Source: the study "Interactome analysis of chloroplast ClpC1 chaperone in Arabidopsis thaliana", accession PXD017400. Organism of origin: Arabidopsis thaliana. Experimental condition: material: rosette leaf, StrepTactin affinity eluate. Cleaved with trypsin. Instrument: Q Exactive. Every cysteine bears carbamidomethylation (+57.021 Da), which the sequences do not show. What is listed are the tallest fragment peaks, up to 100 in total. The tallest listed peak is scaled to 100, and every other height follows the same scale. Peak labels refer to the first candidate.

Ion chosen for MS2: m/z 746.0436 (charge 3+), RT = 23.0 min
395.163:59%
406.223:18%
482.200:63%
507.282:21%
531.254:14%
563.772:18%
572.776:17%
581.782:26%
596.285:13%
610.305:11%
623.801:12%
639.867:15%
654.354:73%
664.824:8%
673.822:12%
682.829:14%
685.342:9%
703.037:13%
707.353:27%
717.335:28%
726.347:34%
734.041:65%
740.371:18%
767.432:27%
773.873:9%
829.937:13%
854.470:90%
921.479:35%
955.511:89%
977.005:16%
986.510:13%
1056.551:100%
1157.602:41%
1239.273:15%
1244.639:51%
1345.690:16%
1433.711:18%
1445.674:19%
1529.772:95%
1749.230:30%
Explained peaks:
mz,ion
406.223,y4
507.282,y5 +T
654.354,y6 +F
767.432,y7 +I
854.470,y8 +S
955.511,y9 +T
1056.551,y10 +T
1157.602,y11 +T
1244.639,y12 +S
1345.690,y13 +T
1529.772,y15 +PS
921.479,y18++ +SPK
395.163,b3 +[Acetyl]-SHQ
482.200,b4 +S
707.353,b6 +PK
664.824,y13-NH3++
977.005,y19-NH3++
531.254,b10-H2O++
581.782,b11-H2O++
682.829,b13-H2O++
726.347,b14-H2O++
740.371,prec-NH3+++
Ranking:
1) [Acetyl]-SHQSPKPSTSTTTSIFTSATK - confident, 99%
PTMs: acetylation on the N-terminus
Molecular formula: C95H154N26O36
Intensity explained: 74%
Bond coverage: 13 of 20
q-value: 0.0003
Observed mass: 2235.109 Da
Residues the ladder does not order: S1-Q3, P5-K6, P7-S8, S18-K21